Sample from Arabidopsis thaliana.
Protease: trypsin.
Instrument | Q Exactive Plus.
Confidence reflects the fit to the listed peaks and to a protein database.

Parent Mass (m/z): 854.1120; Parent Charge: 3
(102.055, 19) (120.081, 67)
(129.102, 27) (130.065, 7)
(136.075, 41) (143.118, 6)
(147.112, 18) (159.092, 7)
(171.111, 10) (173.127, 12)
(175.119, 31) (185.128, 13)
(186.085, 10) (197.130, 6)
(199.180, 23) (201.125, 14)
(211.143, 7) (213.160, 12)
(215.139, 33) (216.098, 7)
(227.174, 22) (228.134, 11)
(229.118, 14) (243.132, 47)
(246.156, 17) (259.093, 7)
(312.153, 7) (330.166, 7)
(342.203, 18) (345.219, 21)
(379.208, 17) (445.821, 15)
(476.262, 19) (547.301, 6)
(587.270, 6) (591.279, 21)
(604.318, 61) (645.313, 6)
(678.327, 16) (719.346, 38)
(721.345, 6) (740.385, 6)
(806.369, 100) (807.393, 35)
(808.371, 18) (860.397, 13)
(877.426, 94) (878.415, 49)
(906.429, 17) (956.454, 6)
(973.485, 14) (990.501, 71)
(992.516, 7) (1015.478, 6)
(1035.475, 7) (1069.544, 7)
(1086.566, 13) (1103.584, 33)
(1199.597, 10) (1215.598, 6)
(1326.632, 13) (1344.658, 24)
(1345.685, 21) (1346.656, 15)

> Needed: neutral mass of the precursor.
2559.314 Da, obtained as 3 × (m/z − 1.00728).

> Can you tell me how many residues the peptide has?
Peptide length = 24 residues.

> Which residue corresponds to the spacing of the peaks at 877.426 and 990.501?
The separation is 113.075, consistent with leucine or isoleucine (L/I) at residue mass 113.084.

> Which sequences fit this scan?
IESIDSLTNLEEIILASDGAMVAR
Chance of being right: 0.99

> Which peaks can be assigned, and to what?
102.055	imm. E
143.118	VA-CO internal
171.111	VA internal
173.127	SI-CO internal
175.119	y1
185.128	LA internal
199.180	II-CO internal
201.125	SI internal
215.139	a2
216.098	TN internal
227.174	II internal
228.134	NL internal
229.118	ID internal
243.132	b2
246.156	y2
259.093	EE internal
312.153	b3-H2O
330.166	b3
345.219	y3
476.262	y4
547.301	y5
604.318	y6
645.313	b6
719.346	y7
740.385	b7-H2O
806.369	y8
860.397	y9-NH3
877.426	y9
956.454	b9-NH3
973.485	b9
990.501	y10
1069.544	b10-NH3
1086.566	b10
1103.584	y11
1215.598	b11
1326.632	b12-H2O
1344.658	b12

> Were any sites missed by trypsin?
None present.